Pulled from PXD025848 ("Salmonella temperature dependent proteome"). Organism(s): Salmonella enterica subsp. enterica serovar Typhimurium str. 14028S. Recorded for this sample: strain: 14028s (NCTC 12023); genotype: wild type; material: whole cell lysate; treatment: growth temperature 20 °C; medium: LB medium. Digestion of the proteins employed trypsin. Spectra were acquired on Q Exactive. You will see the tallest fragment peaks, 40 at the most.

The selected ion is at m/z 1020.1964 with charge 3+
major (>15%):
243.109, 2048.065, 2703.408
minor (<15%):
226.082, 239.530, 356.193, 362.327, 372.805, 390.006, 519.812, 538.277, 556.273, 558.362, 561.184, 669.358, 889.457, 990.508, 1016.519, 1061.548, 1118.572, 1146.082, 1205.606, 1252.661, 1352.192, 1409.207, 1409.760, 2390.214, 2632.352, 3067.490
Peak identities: b2-NH3+ (226.082), b2+ (243.109), b3+ (356.193), b5+ (556.273), y5+ (558.362), b6+ (669.358), y8+ (889.457), y9+ (990.508), y10+ (1061.548), y11+ (1118.572), y22++ (1146.082), y12+ (1205.606), y26++ (1352.192), y19+ (2048.065), y23+ (2390.214), y25+ (2632.352), y26+ (2703.408)
Matches:
* NQIAELVGADPREIVFTSGATESDNLAIK [good]
Molecular formula: C132H216N36O47
Theoretical neutral mass: 3057.5619 Da
Mass error: +1.8 ppm
Bonds covered: 13 of 28
Neutral mass: 3057.567 Da
Order not fixed by the main ion series: N1-Q2, G8-D10, P11-T17, E22-D24, N25-K29